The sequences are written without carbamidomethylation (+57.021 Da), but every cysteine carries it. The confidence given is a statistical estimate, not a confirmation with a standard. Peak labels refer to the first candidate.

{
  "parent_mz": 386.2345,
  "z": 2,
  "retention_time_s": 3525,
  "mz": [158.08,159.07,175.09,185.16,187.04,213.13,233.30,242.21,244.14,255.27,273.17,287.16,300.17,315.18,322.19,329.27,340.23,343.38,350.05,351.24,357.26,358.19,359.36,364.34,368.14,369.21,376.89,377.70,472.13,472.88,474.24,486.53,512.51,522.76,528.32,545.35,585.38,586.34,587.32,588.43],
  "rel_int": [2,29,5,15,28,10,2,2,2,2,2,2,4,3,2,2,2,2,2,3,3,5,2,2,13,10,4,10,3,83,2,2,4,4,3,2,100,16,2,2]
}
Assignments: 159.07 a2; 187.04 b2; 244.14 y2; 300.17 b3; 340.23 y3-NH3; 357.26 y3; 528.32 b5; 585.38 y5; 586.34 y5 13C
Candidates: {"SVLDLPK": 0.95}
Modified residues: none
Elemental formula: C35H62N8O11
Mass error: +0.8 ppm
Share of listed intensity explained: 48%
Protein match: Pseudouridine-5'-phosphate glycosidase (psuG, Q1D739)
Precursor neutral mass: 770.454 Da
Order not shown by the fragments: S1-V2, P6-K7

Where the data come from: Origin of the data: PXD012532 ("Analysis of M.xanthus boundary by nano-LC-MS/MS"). Sample organism: Myxococcus xanthus DK 1622. Proteomics of Myxococcus xanthus colony boundaries formed between wild-type DK1622 and the incompatible immunity mutant ΔMXAN_0049 on agar plates. Cells from the boundary zone are compared with cells from non-boundary interaction zones (DK1622 against DK1622 and ΔMXAN_0049 against ΔMXAN_0049), with three biological replicates each. Conditions of this sample: strain: DK1622; material: colony cells from interaction zone; medium: CTT agar (1.5%); pairing: wild type with wild type (non-boundary); genotype: wild type. Cleavage enzyme: trypsin. Spectra from LTQ Orbitrap Velos, fragmentation method CID. The fragment scans are low resolution (about ±0.5 m/z).